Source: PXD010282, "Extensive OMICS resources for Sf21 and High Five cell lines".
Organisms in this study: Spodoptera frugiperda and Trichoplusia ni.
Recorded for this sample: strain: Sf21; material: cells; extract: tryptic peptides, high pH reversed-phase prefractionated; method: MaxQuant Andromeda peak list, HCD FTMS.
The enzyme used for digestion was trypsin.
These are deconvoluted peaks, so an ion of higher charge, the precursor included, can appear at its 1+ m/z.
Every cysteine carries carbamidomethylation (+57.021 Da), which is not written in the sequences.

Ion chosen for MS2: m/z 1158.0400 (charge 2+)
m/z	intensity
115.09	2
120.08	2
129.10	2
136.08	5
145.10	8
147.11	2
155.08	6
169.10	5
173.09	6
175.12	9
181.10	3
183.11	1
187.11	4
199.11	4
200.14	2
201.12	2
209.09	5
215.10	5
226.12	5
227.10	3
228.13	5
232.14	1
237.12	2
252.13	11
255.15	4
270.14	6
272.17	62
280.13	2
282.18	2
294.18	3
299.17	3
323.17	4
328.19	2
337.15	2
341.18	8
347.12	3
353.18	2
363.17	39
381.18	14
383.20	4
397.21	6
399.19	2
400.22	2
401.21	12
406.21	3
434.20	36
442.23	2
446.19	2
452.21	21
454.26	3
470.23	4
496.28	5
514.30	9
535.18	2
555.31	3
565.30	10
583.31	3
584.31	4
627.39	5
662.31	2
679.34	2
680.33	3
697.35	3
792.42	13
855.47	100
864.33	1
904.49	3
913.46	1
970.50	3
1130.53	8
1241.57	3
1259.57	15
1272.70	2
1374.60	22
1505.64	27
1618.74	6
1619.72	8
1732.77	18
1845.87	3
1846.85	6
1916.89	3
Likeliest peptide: EPATALNLMDECDPMLLEPR
Chance of being right: 99%
Modified residues: only the fixed ones
Calculated mass: 2314.0643 Da
Precursor error: +0.5 ppm
Bonds covered: 16 of 19
Neutral mass: 2314.065 Da
Stretches of unproven order: E1-P2, A3-T4, P14-M15
Annotation: 145.10 int(AT-CO), 155.08 int(AT-H2O), 169.10 int(PA), 173.09 int(AT), 175.12 y1, 199.11 a2, 200.14 int(LN-CO), 209.09 b2-H2O, 227.10 b2, 228.13 int(LN), 255.15 y2-NH3, 270.14 a3, 272.17 y2, 280.13 b3-H2O, 299.17 int(ALN), 341.18 int(PATA), 381.18 b4-H2O, 399.19 b4, 400.22 int(TALN), 401.21 y3, 442.23 a5, 452.21 b5-H2O, 454.26 int(PATAL), 470.23 b5, 514.30 y4, 555.31 a6, 565.30 b6-H2O, 583.31 b6, 584.31 int(PMLLE), 627.39 y5, 679.34 b7-H2O, 680.33 b7-NH3, 697.35 b7, 792.42 b8-H2O, 855.47 y7, 970.50 y8, 1130.53 y9, 1241.57 y10-H2O, 1259.57 y10, 1374.60 y11, 1505.64 y12, 1732.77 y14, 1916.89 y16